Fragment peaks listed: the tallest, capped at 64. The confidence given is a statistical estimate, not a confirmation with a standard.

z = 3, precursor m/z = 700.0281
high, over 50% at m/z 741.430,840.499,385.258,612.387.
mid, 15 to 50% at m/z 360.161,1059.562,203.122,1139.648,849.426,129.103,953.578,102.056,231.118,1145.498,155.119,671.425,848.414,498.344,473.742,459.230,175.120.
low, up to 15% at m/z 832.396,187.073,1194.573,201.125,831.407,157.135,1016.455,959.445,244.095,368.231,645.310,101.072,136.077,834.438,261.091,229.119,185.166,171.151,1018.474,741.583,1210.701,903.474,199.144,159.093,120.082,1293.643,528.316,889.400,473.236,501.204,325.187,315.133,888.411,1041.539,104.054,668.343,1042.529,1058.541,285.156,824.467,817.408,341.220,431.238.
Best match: VMEVWDQAGEIVENLPIR (near certain, 99%)
Modifications: none
Formula: C93H148N24O29S
Calculated monoisotopic mass: 2097.0565 Da
Mass error: +2.9 ppm
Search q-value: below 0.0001
Source protein: tRNA-2-methylthio-N(6)-dimethylallyladenosine synthase (miaB, A0A1M6BN26)
Measured neutral mass: 2097.062 Da
Stretches of unproven order: V1-M2, D6-A8, P16-I17
Fragment annotation: y1+ = 175.120; y3+ = 385.258; y4+ = 498.344; y5+ = 612.387; y6+ = 741.430; y7+ = 840.499; y8+ = 953.578; y10+ = 1139.648; b2+ = 231.118; b3+ = 360.161; b4+ = 459.230; b5+ = 645.310; b9+ = 1016.455; b10+ = 1145.498; y3-NH3+ = 368.231; a2+ = 203.122; internal GE = 187.073; internal EV-CO = 201.125; internal EV = 229.119; internal DQ = 244.095; internal ME = 261.091; internal DQA = 315.133; internal NLP = 325.187; imm(Q) = 101.072; imm(E) = 102.056; imm(M) = 104.054; imm(W) = 159.093

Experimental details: Organism(s): Desulfofundulus sp. TPOSR. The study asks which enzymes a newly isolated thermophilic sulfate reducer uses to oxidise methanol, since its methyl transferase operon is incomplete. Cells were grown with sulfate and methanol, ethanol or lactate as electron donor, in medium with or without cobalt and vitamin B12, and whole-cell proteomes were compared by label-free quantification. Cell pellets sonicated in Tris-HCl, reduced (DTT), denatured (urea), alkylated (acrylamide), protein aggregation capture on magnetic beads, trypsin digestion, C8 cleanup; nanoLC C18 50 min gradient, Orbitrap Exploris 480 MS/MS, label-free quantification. Recorded for this sample: strain: TPOSR (DSM 110707); genome: GCF_011393055.1; material: cells; treatment: lactate (20 mM) as electron donor; time: mid-exponential phase. Protein digestion was performed with trypsin. The instrument was Orbitrap Exploris 480, and the fragmentation method was HCD.